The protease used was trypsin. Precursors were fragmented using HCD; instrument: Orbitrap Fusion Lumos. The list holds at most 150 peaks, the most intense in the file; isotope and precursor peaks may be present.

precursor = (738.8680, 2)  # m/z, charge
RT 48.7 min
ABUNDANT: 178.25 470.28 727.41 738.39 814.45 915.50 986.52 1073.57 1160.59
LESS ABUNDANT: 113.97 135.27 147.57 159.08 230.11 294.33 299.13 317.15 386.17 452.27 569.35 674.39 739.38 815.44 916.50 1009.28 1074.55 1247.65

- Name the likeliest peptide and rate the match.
  1. SAASSSATSSAVPTPR	99%

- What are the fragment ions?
  b(2) 159.08, b(3) 230.11, b(4)-H2O 299.13, b(4) 317.15, b(5)-H2O 386.17, y(4)-H2O 452.27, y(4) 470.28, y(5) 569.35, y(7) 727.41, y(8) 814.45, y(9) 915.50, y(9) 13C 916.50, y(10) 986.52, y(11) 1073.57, y(12) 1160.59

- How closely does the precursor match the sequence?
  The theoretical value, m/z 738.8681, yields a relative error of -0.1 ppm.